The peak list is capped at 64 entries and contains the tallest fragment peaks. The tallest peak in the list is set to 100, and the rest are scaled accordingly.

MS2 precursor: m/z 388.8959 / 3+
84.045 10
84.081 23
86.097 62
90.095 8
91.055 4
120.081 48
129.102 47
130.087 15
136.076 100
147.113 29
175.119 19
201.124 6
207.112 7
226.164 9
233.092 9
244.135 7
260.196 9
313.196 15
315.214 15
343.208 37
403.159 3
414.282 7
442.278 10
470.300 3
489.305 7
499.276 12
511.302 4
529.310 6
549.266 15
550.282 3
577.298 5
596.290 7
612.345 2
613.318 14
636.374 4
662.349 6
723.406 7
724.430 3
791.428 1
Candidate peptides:
1. RSVVSFDKVK [99%]
Modifications: none; Precursor error: -0.3 ppm; Bond coverage: 5 of 9; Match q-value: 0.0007; Protein match: Scaffold attachment factor B1 (Safb, D3YXK2); Organism: Mus musculus; Residues whose order the peaks leave open: R1-V3, D7-V9
Peaks accounted for:
84.081 → immonium K-17
120.081 → immonium F
129.102 → y1-18
130.087 → y1-17
147.113 → y1
315.214 → a3
343.208 → b3
414.282 → a4
442.278 → b4
489.305 → y4
511.302 → b5-18
529.310 → b5
636.374 → y5
723.406 → y6

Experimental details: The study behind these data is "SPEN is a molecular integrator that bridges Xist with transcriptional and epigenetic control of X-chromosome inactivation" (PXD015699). The biological source of the sample is Mus musculus. Sample conditions: material: nuclear extract; extract: GFP-trap immunoprecipitate. Digestion enzyme: trypsin. The mass spectrometer used was Q Exactive HF-X, with HCD as the fragmentation method.